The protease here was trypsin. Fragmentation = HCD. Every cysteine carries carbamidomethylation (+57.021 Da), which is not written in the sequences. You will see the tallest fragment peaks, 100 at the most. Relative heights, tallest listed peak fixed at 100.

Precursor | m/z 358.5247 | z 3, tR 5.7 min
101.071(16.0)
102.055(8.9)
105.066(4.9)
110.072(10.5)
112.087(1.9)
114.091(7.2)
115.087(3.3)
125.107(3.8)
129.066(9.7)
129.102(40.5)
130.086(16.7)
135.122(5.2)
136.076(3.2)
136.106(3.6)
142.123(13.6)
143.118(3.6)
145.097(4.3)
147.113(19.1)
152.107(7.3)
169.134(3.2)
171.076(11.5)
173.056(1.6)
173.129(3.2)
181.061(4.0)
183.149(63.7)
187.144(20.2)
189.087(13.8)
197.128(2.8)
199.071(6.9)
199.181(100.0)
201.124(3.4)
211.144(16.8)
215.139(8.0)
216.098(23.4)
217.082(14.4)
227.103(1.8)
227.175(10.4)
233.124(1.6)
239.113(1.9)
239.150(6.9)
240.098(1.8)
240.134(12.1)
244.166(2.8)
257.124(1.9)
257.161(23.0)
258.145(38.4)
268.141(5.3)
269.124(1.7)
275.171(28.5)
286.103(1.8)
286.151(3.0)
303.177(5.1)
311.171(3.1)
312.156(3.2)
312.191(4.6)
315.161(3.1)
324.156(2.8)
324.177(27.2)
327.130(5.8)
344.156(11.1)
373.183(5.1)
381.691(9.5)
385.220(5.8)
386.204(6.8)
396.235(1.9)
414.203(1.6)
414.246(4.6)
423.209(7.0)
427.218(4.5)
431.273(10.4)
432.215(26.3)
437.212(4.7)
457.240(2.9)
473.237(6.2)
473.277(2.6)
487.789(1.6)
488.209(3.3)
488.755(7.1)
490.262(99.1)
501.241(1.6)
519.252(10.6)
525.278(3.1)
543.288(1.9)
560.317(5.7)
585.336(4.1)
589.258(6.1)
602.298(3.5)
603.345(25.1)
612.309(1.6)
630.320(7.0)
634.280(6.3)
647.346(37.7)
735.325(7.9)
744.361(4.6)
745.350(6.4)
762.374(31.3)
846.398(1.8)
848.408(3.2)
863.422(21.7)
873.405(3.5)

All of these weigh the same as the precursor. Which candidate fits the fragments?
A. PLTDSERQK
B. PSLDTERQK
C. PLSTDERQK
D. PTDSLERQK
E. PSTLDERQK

The answer is A, PLTDSERQK. Per candidate, the matched b and y ions number 14 for A, 5 for B, 8 for C, 5 for D and 5 for E.

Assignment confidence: 99%
Fragment matches: 183.149 a2; 129.102 y1-H2O; 258.145 y2-NH3; 647.346 y5; 762.374 y6; 275.171 y2; 324.177 y5++; 432.215 y7++; 257.161 y2-H2O; 863.422 y7; 147.113 y1; 211.144 b2; 130.086 y1-NH3; 101.071 Imm-Q; 431.273 y3; 381.691 y6++; 102.055 Imm-E; 488.755 y8++; 630.320 y5-NH3; 423.209 y7-H2O++; 745.350 y6-NH3; 560.317 y4; 373.183 internal-SER; 744.361 y6-H2O; 414.246 y3-NH3; 312.191 b3; 427.218 b4; 488.209 internal-DSER; 543.288 y4-NH3; 112.087 Imm-R-NH3; 846.398 y7-NH3; 501.241 internal-SERQ